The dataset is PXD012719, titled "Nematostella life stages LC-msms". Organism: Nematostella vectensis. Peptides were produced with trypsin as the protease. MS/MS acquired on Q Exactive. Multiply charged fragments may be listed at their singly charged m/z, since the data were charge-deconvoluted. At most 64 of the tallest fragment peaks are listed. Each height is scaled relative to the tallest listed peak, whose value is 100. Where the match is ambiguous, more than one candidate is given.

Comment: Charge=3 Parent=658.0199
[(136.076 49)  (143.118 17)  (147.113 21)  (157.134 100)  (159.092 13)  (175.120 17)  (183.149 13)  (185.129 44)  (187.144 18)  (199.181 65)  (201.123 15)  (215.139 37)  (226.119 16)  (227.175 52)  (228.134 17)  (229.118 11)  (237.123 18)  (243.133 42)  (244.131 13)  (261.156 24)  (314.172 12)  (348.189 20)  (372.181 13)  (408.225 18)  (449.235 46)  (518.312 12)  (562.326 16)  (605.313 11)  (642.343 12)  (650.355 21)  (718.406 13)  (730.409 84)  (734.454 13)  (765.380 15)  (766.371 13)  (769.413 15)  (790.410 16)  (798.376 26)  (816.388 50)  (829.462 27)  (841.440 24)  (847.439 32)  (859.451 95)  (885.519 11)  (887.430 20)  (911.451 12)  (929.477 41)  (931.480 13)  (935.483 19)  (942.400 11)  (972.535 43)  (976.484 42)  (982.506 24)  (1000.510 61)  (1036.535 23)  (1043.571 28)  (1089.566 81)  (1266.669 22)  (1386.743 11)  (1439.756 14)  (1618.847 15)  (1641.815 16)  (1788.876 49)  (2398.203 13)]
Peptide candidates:
#1 LTGQDIMGIALEAPLTSNK (near certain, 99%)
PTMs: none
Formula: C85H146N22O29S
Monoisotopic mass: 1971.0347 Da
Error: +1.6 ppm
Intensity explained: 38%
From protein: leucine--tRNA ligase (NEMVEDRAFT_v1g107058, A7S766)
Location: 225-243
Precursor neutral mass: 1971.038 Da
Order not fixed by the main ion series: L1-T2, G3-G8, A13-L15
Peak labels:
mz,ion
147.113,y1
187.144,a2
215.139,b2
244.131,y2-NH3
261.156,y2
314.172,ALE internal
348.189,y3
449.235,y4
642.343,y6-NH3
730.409,y7
798.376,b8-H2O
816.388,b8
841.440,y8-H2O
859.451,y8
929.477,b9
972.535,y9
982.506,b10-H2O
1000.510,b10
1043.571,y10